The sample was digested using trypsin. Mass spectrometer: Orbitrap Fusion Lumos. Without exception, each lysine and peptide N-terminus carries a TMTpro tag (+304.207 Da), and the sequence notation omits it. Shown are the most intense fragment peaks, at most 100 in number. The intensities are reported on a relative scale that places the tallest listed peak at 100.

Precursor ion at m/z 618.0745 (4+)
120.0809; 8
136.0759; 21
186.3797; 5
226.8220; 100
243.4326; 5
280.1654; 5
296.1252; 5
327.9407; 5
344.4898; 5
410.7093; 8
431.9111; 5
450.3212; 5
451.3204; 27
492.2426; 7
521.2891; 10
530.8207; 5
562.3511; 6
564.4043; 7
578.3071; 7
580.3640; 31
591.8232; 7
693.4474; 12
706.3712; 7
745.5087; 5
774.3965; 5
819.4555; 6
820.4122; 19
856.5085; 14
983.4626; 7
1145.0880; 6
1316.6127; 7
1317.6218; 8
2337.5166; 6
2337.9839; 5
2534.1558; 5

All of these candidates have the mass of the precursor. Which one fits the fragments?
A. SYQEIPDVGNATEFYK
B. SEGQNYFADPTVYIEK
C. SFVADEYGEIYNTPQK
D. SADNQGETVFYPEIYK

The answer is B. Counting the matched b and y ions gives 1 for A, 10 for B, 1 for C and 4 for D.

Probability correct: 0.99
Ions assigned: immonium F = 120.0809; immonium Y = 136.0759; y1 = 451.3204; b2 = 521.2891; y2-H2O = 562.3511; b3 = 578.3071; y2 = 580.3640; y3 = 693.4474; b4 = 706.3712; b5 = 820.4122; y4 = 856.5085; b6 = 983.4626; b9 = 1316.6127; b9 M+1 = 1317.6218